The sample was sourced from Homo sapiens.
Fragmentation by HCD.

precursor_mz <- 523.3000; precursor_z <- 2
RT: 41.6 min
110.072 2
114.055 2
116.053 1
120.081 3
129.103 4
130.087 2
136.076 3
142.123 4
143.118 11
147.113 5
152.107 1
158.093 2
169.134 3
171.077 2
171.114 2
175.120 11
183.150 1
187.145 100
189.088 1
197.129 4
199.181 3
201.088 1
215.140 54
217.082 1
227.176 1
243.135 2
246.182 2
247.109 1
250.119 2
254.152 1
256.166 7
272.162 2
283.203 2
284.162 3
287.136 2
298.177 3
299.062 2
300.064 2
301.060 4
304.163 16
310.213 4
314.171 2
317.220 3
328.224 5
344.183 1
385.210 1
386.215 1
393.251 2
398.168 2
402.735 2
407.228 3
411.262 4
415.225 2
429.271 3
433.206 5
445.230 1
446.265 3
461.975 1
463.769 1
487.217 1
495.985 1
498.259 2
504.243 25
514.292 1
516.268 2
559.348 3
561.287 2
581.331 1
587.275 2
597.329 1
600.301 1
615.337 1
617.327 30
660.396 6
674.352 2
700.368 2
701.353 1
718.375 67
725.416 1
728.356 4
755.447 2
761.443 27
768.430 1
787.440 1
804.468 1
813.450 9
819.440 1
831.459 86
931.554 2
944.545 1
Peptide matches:
1. TLLTLAEER (confidence 99%)
Mods: none; Chemical formula: C45H80N12O16; Calculated mass: 1044.5815 Da; Error: +3.7 ppm; Taxon: Homo sapiens; Residues the ladder does not order: none
Assigned peaks: y1 (175.12), y2 (304.16), y3 (433.21), y4 (504.24), y5 (617.33), y6 (718.38), y7 (831.46), y8 (944.55), b2 (215.14), b3 (328.22), b4 (429.27), y1-NH3 (158.09), y2-NH3 (287.14), y4-NH3 (487.22), y5-NH3 (600.30), y6-H2O (700.37), y6-NH3 (701.35), y7-H2O (813.45), y7-H2O++ (407.23), y8-H2O++ (463.77), b2-H2O (197.13), b3-H2O (310.21), b4-H2O (411.26), a2 (187.15), parent-H2O++ (514.29), LL-CO internal (199.18), AE internal (201.09), LL internal (227.18), LAE internal (314.17)